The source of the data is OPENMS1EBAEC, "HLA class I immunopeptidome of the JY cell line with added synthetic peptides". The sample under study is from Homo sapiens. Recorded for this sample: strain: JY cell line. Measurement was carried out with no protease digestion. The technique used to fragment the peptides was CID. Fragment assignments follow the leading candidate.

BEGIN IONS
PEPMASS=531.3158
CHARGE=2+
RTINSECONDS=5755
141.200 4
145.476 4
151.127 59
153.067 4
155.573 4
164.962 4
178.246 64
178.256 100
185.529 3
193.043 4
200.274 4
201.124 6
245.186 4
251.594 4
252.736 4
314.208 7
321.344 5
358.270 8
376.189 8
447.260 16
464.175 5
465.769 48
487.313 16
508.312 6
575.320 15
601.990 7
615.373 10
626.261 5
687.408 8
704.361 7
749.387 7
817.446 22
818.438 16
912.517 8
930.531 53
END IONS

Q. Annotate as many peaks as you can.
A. 201.124 -> b2, 245.186 -> y2, 358.270 -> y3, 447.260 -> b4, 487.313 -> y4, 575.320 -> b5, 615.373 -> y5, 704.361 -> b6, 817.446 -> b7, 912.517 -> b8-H2O, 930.531 -> b8

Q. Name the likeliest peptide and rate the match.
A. SLFVQELLL
Confidence: 0.90
Could also be: LVFSQELIL (prob. 0.05)
The evidence is split between these peptides.

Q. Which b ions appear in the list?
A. b2, b4, b5, b6, b7 and b8.

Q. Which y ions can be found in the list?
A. y2, y3, y4 and y5.